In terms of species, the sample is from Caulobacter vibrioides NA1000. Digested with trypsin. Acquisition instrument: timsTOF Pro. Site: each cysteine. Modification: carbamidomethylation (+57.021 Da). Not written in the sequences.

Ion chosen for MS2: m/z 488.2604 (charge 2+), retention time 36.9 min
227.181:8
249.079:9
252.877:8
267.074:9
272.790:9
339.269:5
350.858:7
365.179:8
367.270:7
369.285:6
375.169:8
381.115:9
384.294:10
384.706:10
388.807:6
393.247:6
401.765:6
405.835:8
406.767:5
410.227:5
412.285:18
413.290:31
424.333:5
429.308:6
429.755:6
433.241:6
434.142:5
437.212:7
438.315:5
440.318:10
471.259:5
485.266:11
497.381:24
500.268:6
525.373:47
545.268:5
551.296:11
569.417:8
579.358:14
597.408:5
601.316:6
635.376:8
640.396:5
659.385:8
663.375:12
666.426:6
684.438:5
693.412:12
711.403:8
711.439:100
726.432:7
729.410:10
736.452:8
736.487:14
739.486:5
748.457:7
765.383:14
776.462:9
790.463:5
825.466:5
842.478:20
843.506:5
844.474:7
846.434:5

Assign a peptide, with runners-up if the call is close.
KGLLIADMD
Conf.: fairly high

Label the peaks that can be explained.
711.439	b7
525.373	b5
497.381	a5
842.478	b8
412.285	b4
384.294	a4
825.466	b8-NH3

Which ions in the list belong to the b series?
b4, b5, b7 and b8.

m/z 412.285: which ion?
You are looking at b4 at m/z 412.285, which corresponds to the first 4 residues (KGLL), charge 1+.

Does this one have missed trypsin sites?
Yes: after K1 (1 in all).